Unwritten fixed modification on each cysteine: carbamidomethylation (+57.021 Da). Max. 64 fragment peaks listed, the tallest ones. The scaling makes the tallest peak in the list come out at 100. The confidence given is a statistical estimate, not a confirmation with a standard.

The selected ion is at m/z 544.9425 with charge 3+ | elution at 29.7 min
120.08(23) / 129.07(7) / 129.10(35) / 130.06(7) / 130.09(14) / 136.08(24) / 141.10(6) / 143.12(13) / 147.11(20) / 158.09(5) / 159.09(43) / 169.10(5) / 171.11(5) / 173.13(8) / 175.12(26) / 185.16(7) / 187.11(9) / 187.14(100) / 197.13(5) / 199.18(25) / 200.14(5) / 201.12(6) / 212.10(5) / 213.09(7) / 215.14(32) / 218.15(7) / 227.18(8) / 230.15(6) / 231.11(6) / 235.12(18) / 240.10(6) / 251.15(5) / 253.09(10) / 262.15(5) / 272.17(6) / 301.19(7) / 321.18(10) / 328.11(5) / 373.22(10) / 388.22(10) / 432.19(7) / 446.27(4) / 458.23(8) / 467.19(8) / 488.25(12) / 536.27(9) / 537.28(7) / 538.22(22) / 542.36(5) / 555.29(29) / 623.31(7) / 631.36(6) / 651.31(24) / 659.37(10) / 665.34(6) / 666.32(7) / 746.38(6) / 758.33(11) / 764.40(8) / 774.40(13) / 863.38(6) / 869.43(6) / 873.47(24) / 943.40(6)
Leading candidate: HDVDALLWQPHSSK
P(correct): 99%
Calculated monoisotopic mass: 1631.8056 Da | Mass error: +0.0 ppm | Share of listed intensity explained: 33% | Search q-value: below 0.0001 | Protein: NudC domain-containing protein 1 (NUDCD1, Q96RS6) | Position in protein: 459-472 | Measured neutral mass: 1631.806 Da
Annotated peaks: 129.10 [y1-18]; 130.09 [y1-17]; 147.11 [y1]; 159.09 [imm. W]; 253.09 [b2]; 321.18 [y3]; 458.23 [y4]; 467.19 [b4]; 537.28 [y5-18]; 538.22 [b5]; 555.29 [y5]; 623.31 [a6]; 651.31 [b6]; 665.34 [y6-18]; 666.32 [y6-17]; 746.38 [b7-18]; 764.40 [b7]; 869.43 [y7]

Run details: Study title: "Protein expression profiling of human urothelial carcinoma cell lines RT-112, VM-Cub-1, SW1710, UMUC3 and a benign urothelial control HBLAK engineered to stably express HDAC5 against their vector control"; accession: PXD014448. organism=Homo sapiens. The protease here was trypsin. The instrument in this experiment was Q Exactive; ions were fragmented by HCD.